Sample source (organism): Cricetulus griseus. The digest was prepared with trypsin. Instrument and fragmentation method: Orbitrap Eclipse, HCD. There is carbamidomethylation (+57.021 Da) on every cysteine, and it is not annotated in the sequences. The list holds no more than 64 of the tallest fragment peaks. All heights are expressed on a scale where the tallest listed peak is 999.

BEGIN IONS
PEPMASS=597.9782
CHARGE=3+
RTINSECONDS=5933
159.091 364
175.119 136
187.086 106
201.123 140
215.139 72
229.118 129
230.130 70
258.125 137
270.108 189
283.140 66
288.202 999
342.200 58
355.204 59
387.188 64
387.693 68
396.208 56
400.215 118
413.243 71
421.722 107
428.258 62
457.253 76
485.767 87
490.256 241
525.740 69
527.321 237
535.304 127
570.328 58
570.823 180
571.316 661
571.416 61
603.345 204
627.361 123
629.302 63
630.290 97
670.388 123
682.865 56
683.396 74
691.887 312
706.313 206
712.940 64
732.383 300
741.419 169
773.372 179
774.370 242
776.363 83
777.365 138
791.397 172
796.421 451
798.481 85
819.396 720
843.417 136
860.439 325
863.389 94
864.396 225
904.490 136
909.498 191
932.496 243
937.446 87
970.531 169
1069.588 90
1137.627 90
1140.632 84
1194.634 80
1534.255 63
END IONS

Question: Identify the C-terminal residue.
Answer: Arginine, i.e. R.

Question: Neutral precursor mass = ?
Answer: The calculation (m/z − 1.00728) × 3 returns 1790.913 Da.

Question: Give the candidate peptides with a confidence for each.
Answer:
- FRDTEGLIQEISDLR: 99%

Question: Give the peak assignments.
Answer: {"y1": 175.119, "y2": 288.202, "y7-H2O^2": 421.722, "y4": 490.256, "y9-NH3^2": 535.304, "y5": 603.345, "b6": 706.313, "y6": 732.383, "a7": 791.397, "b7": 819.396, "y7-NH3": 843.417, "y7": 860.439, "a8": 904.490, "b8": 932.496, "y9-NH3": 1069.588}
Probable second peptide in the scan: AKDIVPGDIVEIAVGDKVPADIR, charge 4, m/z 598.34; its peaks: y5 571.316, y6 670.388, b8 796.421, y7 798.481, b9 909.498, y9 970.531, y11 1140.632